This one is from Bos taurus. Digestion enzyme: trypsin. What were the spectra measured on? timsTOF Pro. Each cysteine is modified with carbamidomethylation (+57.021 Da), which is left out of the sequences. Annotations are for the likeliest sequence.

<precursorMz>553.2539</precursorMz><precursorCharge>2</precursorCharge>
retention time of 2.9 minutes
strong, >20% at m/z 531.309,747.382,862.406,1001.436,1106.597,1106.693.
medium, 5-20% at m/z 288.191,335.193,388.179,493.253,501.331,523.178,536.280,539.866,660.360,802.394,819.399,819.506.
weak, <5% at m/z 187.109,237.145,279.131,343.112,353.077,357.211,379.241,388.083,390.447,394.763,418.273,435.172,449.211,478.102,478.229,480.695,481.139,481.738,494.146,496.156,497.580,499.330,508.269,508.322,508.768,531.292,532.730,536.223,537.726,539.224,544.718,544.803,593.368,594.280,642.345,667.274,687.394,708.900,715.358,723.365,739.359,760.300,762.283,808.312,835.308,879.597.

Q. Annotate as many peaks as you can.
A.
y3	335.193
y5	531.309
y6-H2O	642.345
y7	747.382
y8	862.406

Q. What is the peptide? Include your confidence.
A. NEDSEPVTSK
Estimated probability: 99%

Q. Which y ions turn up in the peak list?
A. y3, y5, y7 and y8.

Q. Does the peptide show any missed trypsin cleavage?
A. No site was missed.

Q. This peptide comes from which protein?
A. Protein enabled homolog (ENAH, F1N214), residues 701 to 710.

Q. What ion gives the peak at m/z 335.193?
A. m/z 335.193 is identified as y3, representing the last 3 residues (TSK), charge 1+.